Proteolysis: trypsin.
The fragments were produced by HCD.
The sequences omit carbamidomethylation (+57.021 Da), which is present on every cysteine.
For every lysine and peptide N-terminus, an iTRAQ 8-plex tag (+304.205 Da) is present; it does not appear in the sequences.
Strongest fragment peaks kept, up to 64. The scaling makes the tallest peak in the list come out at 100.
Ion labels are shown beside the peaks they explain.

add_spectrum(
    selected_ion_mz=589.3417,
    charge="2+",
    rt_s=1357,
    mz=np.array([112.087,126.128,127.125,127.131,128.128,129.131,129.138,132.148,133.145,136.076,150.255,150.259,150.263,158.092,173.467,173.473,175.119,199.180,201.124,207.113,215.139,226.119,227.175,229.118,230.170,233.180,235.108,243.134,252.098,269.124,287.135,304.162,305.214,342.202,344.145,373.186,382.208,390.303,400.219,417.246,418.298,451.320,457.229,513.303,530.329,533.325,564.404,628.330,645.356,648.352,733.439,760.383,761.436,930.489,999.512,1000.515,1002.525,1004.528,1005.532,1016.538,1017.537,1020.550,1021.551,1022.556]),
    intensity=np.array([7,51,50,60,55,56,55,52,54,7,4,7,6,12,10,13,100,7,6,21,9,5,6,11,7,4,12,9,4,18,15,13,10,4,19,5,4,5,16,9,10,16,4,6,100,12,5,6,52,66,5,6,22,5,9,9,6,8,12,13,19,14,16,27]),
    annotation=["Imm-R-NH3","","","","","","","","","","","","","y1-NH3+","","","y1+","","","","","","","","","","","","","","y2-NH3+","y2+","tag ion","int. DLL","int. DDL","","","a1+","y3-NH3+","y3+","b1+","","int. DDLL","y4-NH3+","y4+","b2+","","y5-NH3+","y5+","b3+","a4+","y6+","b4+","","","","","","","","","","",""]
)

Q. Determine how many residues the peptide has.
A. 7 residues.

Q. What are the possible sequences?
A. LDDLLER
Confidence: 0.99
Runners-up: none in contention

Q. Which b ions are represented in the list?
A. b1, b2, b3 and b4.

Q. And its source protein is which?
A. Kelch repeat-containing protein 1 (KEL1, P38853), residues 990 to 996.